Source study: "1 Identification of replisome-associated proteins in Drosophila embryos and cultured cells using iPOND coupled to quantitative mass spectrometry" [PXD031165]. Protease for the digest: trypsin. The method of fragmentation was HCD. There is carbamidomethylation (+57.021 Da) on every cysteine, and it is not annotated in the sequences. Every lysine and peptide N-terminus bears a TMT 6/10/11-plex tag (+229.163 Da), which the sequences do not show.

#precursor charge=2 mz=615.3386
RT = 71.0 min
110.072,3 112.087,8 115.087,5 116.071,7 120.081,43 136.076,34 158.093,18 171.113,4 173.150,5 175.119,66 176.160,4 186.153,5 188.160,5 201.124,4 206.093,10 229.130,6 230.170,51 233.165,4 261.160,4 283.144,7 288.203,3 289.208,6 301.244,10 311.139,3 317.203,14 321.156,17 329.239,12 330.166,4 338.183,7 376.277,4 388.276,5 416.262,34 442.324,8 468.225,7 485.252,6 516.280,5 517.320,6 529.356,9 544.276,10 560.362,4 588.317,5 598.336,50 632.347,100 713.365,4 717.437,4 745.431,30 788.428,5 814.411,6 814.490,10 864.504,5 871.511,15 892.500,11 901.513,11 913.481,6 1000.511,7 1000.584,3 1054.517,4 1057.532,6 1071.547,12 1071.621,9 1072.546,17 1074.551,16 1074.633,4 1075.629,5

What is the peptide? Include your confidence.
SVTDIFYR
Confidence: 0.99
Competing matches: none close

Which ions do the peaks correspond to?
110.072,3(unknown) 112.087,8(imm. R-NH3) 115.087,5(unknown) 116.071,7(unknown) 120.081,43(imm. F) 136.076,34(imm. Y) 158.093,18(y1-NH3) 171.113,4(unknown) 173.150,5(unknown) 175.119,66(y1) 176.160,4(unknown) 186.153,5(unknown) 188.160,5(unknown) 201.124,4(internal VT) 206.093,10(unknown) 229.130,6(unknown) 230.170,51(intact tag) 233.165,4(internal IF-CO) 261.160,4(internal IF) 283.144,7(internal FY-CO) 288.203,3(unknown) 289.208,6(a1) 301.244,10(unknown) 311.139,3(internal FY) 317.203,14(b1) 321.156,17(y2-NH3) 329.239,12(unknown) 330.166,4(internal TDI) 338.183,7(y2) 376.277,4(unknown) 388.276,5(a2) 416.262,34(unknown) 442.324,8(unknown) 468.225,7(y3-NH3) 485.252,6(y3) 516.280,5(unknown) 517.320,6(b3) 529.356,9(unknown) 544.276,10(unknown) 560.362,4(unknown) 588.317,5(unknown) 598.336,50(y4) 632.347,100(b4) 713.365,4(y5) 717.437,4(a5) 745.431,30(b5) 788.428,5(unknown) 814.411,6(y6) 814.490,10(unknown) 864.504,5(a6) 871.511,15(unknown) 892.500,11(b6) 901.513,11(unknown) 913.481,6(y7) 1000.511,7(unknown) 1000.584,3(unknown) 1054.517,4(unknown) 1057.532,6(unknown) 1071.547,12(unknown) 1071.621,9(unknown) 1072.546,17(unknown) 1074.551,16(unknown) 1074.633,4(unknown) 1075.629,5(unknown)